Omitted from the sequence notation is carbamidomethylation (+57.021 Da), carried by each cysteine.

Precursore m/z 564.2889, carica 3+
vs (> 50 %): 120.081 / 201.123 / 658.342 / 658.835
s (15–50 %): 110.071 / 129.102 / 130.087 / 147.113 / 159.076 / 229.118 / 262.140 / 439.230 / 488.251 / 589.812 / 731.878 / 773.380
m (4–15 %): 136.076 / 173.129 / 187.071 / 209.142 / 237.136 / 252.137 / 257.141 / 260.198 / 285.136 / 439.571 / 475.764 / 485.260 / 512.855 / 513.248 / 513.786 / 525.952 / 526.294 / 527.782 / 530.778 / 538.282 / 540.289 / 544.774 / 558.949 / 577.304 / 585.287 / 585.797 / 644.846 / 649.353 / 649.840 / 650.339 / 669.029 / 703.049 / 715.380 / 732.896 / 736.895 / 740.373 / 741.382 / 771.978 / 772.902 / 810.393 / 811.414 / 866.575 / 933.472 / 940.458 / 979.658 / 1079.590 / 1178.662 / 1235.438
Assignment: DLFHVEQRQYIDK
Reliability: 99%
Runners-up: none
Mods: none
Molecular formula: C76H115N21O23
Matched intensity: 61%
Protein's organism: Homo sapiens
Neutral mass: 1689.845 Da
Assignments: imm H = 110.071; imm F = 120.081; y1-H2O = 129.102; y1-NH3 = 130.087; imm Y = 136.076; y1 = 147.113; a2 = 201.123; internal HV-CO = 209.142; b2 = 229.118; internal HV = 237.136; internal FH-CO = 257.141; y2 = 262.140; internal FH = 285.136; y10+++ = 439.230; y11+++ = 488.251; b4 = 513.248; y12+++ = 525.952; y4 = 538.282; y9++ = 589.812; y10++ = 658.342; y11++ = 731.878; y7-NH3 = 933.472

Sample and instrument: Taxonomy: Homo sapiens. The proteins underwent trypsin digestion. The fragments were produced by HCD.